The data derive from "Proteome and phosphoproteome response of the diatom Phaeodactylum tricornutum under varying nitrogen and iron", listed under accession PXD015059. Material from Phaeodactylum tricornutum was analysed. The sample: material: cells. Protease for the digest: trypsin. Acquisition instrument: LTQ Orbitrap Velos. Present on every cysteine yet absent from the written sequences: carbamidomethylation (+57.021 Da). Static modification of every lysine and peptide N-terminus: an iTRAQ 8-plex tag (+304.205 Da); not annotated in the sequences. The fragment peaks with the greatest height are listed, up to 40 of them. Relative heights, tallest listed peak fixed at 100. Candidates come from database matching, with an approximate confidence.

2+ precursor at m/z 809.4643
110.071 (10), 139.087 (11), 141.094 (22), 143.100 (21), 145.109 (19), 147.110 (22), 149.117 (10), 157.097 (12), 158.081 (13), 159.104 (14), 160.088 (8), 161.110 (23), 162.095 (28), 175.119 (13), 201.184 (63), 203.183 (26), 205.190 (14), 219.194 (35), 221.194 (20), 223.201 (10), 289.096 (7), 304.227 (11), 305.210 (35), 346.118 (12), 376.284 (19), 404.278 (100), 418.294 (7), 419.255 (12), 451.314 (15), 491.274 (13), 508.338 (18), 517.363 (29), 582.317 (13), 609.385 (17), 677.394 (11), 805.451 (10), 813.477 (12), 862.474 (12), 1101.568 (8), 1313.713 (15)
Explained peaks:
y1 +K 451.314
y2 +G 508.338
y3 +T 609.385
y5 +GF 813.477
y7 +CQ 1101.568
b1 +V 404.278
b2 +I 517.363
b3 +C 677.394
b4 +Q 805.451
b5 +G 862.474
a1 376.284
internal-CQG 346.118
cleaved tag 305.210
Call: VICQGFTGK
ID confidence: high
Modified residues: only the fixed ones; Chemical formula: C58[13C]14H120N18[15N]2O19S; Monoisotopic mass: 1616.9170 Da; Error: -1.8 ppm; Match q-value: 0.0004; Species: Phaeodactylum tricornutum; Precursor neutral mass: 1616.914 Da